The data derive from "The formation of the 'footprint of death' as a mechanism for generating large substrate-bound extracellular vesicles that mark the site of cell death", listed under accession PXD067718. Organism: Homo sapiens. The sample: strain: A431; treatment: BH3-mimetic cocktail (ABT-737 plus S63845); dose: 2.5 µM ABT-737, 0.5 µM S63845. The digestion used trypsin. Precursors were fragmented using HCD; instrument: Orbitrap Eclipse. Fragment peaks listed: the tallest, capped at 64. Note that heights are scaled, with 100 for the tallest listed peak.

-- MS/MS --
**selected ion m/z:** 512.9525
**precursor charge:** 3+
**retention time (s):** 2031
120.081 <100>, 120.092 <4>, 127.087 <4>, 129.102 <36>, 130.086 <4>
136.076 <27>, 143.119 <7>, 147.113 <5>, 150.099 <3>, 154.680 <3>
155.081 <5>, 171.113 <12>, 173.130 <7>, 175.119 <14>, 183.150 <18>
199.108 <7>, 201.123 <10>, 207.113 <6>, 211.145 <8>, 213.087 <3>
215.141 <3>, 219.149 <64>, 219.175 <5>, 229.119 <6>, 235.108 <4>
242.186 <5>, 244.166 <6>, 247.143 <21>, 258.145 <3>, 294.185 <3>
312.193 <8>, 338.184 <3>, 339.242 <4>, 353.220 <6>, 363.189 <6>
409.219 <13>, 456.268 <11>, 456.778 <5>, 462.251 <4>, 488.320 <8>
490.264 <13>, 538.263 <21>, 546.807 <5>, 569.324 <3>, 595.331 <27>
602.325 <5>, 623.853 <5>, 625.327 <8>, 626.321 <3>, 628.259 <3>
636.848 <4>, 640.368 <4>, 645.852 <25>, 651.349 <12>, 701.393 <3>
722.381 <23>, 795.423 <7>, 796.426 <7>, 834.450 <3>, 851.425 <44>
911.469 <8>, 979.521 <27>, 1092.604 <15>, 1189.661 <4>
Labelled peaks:
- y1, 175.12
- y2, 338.18
- y3, 409.22
- y4, 538.26
- y5, 651.35
- y6, 722.38
- y7, 851.43
- y8, 979.52
- y8^2, 490.26
- y9, 1092.60
- y9^2, 546.81
- y10, 1189.66
- y10^2, 595.33
- y11^2, 645.85
- b2, 247.14
- y11-18^2, 636.85
- a2, 219.15
- int(TP-28), 171.11
- int(VT-28), 173.13
- int(PL-28), 183.15
- int(TP), 199.11
- int(VT), 201.12
- int(AY-28), 207.11
- int(PL), 211.15
- int(AY), 235.11
- int(LK), 242.19
- int(KE), 258.15
- int(TPL), 312.19
- int(PLK), 339.24
- F immonium, 120.08
- Y immonium, 136.08
Best candidate: FVTPLKEALEAYR
P(correct): 0.99
Modified residues: none | Molecular formula: C72H113N17O20 | Bond coverage: 11 of 12 | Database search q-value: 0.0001 | Protein match: DNA polymerase epsilon subunit 3 (POLE3, Q9NRF9) | Taxon: Homo sapiens